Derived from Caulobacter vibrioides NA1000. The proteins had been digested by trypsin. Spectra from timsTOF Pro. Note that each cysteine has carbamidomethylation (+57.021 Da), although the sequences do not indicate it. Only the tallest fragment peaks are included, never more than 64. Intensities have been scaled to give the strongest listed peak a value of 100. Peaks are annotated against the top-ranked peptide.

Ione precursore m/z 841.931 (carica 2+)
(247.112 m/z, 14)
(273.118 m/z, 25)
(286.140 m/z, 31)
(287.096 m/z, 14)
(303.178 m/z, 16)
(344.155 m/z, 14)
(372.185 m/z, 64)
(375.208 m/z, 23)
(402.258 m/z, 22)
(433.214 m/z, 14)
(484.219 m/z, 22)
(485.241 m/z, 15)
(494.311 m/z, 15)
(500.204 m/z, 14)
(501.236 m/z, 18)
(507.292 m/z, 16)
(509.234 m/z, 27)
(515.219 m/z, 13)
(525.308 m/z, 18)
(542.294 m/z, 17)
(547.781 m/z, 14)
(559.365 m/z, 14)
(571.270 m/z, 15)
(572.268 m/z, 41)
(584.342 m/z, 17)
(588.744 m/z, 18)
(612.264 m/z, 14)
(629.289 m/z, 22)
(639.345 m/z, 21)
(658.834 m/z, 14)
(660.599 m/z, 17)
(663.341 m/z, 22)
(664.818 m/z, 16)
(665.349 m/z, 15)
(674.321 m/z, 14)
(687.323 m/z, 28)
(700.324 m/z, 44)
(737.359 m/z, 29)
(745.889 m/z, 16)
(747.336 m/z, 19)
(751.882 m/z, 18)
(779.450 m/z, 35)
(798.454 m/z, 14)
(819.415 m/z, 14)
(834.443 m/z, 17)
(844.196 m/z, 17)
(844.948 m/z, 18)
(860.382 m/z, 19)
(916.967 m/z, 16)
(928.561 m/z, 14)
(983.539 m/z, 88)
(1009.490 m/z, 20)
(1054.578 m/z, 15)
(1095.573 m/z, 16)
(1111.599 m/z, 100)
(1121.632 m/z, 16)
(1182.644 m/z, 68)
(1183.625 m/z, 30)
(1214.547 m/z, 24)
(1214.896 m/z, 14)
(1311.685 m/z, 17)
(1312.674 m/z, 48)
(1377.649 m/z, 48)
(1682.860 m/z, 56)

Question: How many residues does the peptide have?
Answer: Residues: 16.

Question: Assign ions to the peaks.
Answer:
* 559.365 = y4+
* 779.450 = y6+ +GY
* 983.539 = y8+ +GF
* 1054.578 = y9+ +A
* 1111.599 = y10+ +G
* 1182.644 = y11+ +A
* 1311.685 = y12+ +E
* 273.118 = b3+ +SGQ
* 372.185 = b4+ +V
* 501.236 = b5+ +E
* 572.268 = b6+ +A
* 629.289 = b7+ +G
* 700.324 = b8+ +A
* 547.781 = y10-NH3++
* 612.264 = b7-NH3+
* 1682.860 = p+

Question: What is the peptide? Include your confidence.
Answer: SGQVEAGAGFGYWLLK
Confidence: very high, 99%
Alternative assignments: nothing close

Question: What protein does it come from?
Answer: HipA-family phosphatidylinositol 3/4-kinase (CCNA_02858, A0A0H3CA56), residues 192 to 207.